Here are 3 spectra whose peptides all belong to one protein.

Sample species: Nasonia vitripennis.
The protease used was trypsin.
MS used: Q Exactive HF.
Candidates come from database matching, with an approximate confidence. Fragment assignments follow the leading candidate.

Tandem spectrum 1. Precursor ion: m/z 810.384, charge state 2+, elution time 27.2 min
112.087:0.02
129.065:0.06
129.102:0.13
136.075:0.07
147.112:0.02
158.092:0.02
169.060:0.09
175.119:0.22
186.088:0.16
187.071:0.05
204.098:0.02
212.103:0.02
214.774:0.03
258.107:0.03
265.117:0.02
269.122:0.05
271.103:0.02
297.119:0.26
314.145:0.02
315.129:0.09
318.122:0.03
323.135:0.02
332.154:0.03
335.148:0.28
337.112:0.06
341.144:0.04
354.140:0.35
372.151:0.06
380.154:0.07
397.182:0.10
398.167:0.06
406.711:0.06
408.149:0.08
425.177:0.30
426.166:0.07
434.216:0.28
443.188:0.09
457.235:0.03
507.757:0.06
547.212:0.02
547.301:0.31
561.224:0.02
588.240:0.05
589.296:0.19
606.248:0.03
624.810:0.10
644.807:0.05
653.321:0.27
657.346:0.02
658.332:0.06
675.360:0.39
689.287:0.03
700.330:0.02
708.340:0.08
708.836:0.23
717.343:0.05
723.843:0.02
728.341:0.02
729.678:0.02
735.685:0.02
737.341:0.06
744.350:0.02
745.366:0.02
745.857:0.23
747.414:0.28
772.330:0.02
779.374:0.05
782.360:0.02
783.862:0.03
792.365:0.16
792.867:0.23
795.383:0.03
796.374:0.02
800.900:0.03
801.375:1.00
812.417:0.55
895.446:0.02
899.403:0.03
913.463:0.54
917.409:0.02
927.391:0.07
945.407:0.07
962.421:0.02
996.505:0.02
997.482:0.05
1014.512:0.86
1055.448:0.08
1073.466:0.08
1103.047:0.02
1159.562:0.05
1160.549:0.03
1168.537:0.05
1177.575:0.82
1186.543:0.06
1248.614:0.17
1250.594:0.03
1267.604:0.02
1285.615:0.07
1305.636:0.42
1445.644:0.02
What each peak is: 175.12 = y(1)+ | 335.15 = y(2)+ | 434.22 = y(3)+ | 547.30 = y(4)+ | 675.36 = y(5)+ | 812.42 = y(6)+ | 913.46 = y(7)+ | 457.24 = y(7)++ | 1014.51 = y(8)+ | 507.76 = y(8)++ | 1177.58 = y(9)+ | 589.30 = y(9)++ | 1248.61 = y(10)+ | 624.81 = y(10)++ | 1305.64 = y(11)+ | 653.32 = y(11)++ | 717.34 = y(12)++ | 745.86 = y(13)++ | 187.07 = b(2)+ | 315.13 = b(3)+ | 372.15 = b(4)+ | 443.19 = b(5)+ | 606.25 = b(6)+ | 945.41 = b(9)+ | 1073.47 = b(10)+ | 1186.54 = b(11)+ | 1285.62 = b(12)+ | 1445.64 = b(13)+ | 158.09 = y(1)-NH3+ | 318.12 = y(2)-NH3+ | 658.33 = y(5)-NH3+ | 895.45 = y(7)-H2O+ | 996.51 = y(8)-H2O+ | 997.48 = y(8)-NH3+ | 1159.56 = y(9)-H2O+ | 1160.55 = y(9)-NH3+ | 644.81 = y(11)-NH3++ | 708.34 = y(12)-H2O++ | 708.84 = y(12)-NH3++ | 737.34 = y(13)-NH3++ | 169.06 = b(2)-H2O+ | 297.12 = b(3)-H2O+ | 354.14 = b(4)-H2O+ | 425.18 = b(5)-H2O+ | 426.17 = b(5)-NH3+ | 588.24 = b(6)-H2O+ | 689.29 = b(7)-H2O+ | 927.39 = b(9)-H2O+ | 1055.45 = b(10)-H2O+ | 1168.54 = b(11)-H2O+ | 1267.60 = b(12)-H2O+ | 917.41 = a(9)+ | 801.38 = parent-H2O++ | 129.07 = int(GA) | 186.09 = int(GQ) | 265.12 = int(YT) | 314.15 = int(GQGA) | 112.09 = Imm-R-NH3 | 136.08 = Imm-Y
Assignment: EGQGAYTTHQLVC(+57.02)R - 0.99

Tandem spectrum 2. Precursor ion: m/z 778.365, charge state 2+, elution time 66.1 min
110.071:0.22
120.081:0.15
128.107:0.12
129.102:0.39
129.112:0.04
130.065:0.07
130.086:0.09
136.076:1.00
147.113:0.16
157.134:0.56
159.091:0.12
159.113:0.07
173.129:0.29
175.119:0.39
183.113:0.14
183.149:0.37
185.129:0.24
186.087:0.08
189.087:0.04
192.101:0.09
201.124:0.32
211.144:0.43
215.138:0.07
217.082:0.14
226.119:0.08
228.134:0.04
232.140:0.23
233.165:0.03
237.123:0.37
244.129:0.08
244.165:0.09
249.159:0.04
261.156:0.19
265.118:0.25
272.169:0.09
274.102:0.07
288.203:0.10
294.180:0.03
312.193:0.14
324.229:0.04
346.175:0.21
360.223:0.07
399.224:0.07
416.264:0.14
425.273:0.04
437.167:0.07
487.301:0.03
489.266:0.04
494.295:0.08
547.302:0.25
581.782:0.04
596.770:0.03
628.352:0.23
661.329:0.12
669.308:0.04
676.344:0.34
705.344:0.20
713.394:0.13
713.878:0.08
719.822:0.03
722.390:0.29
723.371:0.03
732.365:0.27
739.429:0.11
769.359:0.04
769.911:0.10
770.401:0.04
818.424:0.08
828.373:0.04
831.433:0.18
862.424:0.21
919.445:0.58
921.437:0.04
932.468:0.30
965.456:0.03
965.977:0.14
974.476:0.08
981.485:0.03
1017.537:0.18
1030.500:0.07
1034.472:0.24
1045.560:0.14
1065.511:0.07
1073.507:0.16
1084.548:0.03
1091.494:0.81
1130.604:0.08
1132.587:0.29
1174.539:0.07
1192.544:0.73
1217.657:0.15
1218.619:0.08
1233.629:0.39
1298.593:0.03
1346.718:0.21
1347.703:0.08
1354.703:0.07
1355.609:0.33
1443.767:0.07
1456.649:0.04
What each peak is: 175.12 = y(1)+ | 288.20 = y(2)+ | 416.26 = y(3)+ | 547.30 = y(4)+ | 676.34 = y(5)+ | 862.42 = y(6)+ | 919.45 = y(7)+ | 1034.47 = y(8)+ | 1091.49 = y(9)+ | 1192.54 = y(10)+ | 596.77 = y(10)++ | 1355.61 = y(11)+ | 1456.65 = y(12)+ | 201.12 = b(2)+ | 1174.54 = y(10)-H2O+ | 669.31 = y(11)-H2O++ | 719.82 = y(12)-H2O++ | 183.11 = b(2)-H2O+ | 346.18 = b(3)-H2O+ | 173.13 = a(2)+ | 769.36 = parent-H2O++ | 274.10 = int(TGD) | 437.17 = int(YTGD) | 129.11 = Imm-R | 136.08 = Imm-Y | 159.09 = Imm-W
Assignment: VTYTGDGWEMQLR - 0.99
Another precursor seems to contribute: IPLTSINISEEVNK/2 at m/z 778.93, with 147.11 = y(1)+ | 211.14 = b(2)+ | 261.16 = y(2)+ | 324.23 = b(3)+ | 360.22 = y(3)+ | 425.27 = b(4)+ | 489.27 = y(4)+ | 705.34 = y(6)+ | 818.42 = y(7)+ | 932.47 = y(8)+ | 1045.56 = y(9)+ | 1132.59 = y(10)+ | 1233.63 = y(11)+ | 1346.72 = y(12)+ | 1443.77 = y(13)+

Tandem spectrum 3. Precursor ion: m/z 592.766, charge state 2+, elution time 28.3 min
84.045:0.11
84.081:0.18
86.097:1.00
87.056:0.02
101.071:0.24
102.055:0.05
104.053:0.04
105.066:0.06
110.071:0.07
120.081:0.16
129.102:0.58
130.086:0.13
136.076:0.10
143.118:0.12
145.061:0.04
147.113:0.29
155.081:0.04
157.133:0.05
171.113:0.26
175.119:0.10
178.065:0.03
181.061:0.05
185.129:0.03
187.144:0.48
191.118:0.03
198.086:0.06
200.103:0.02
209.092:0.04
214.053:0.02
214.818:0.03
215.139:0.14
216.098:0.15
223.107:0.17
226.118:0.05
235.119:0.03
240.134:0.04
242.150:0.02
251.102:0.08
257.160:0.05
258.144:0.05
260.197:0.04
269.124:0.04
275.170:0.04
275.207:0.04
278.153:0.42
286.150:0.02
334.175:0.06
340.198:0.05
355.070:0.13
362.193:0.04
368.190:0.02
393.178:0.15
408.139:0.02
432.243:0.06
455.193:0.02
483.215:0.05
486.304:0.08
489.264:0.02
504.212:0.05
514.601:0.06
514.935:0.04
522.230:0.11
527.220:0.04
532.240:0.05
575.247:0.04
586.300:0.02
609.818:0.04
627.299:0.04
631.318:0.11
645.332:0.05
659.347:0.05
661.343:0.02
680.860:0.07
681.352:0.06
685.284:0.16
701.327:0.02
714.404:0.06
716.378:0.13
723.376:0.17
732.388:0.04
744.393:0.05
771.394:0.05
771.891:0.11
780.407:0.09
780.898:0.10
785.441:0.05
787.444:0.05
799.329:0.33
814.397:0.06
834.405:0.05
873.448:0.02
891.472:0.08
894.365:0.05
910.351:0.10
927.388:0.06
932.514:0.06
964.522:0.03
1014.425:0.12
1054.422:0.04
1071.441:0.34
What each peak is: 147.11 = y(1)+ | 278.15 = y(2)+ | 393.18 = y(3)+ | 685.28 = y(5)+ | 799.33 = y(6)+ | 927.39 = y(7)+ | 1014.43 = y(8)+ | 1071.44 = y(9)+ | 171.11 = b(2)+ | 258.14 = b(3)+ | 129.10 = y(1)-H2O+ | 130.09 = y(1)-NH3+ | 504.21 = y(4)-H2O+ | 455.19 = y(7)-H2O++ | 1054.42 = y(9)-NH3+ | 527.22 = y(9)-H2O++ | 240.13 = b(3)-H2O+ | 368.19 = b(4)-H2O+ | 483.22 = b(5)-NH3+ | 143.12 = a(2)+ | 145.06 = int(GS) | 198.09 = int(SQ-H2O) | 216.10 = int(SQ) | 408.14 = int(YED) | 84.05 = Imm-E-H2O | 84.08 = Imm-K-NH3 | 86.10 = Imm-L/I | 87.06 = Imm-N | 101.07 = Imm-Q | 102.06 = Imm-E | 104.05 = Imm-M | 136.08 = Imm-Y
Assignment: LGSQNYEDMK - 0.99

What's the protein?
Protein stoned-B (A0A7M7TDC4).

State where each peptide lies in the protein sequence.
VTYTGDGWEMQLR (628-640), LGSQNYEDMK (778-787), EGQGAYTTHQLVCR (1048-1061).

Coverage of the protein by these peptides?
3% (37 of 1173 residues).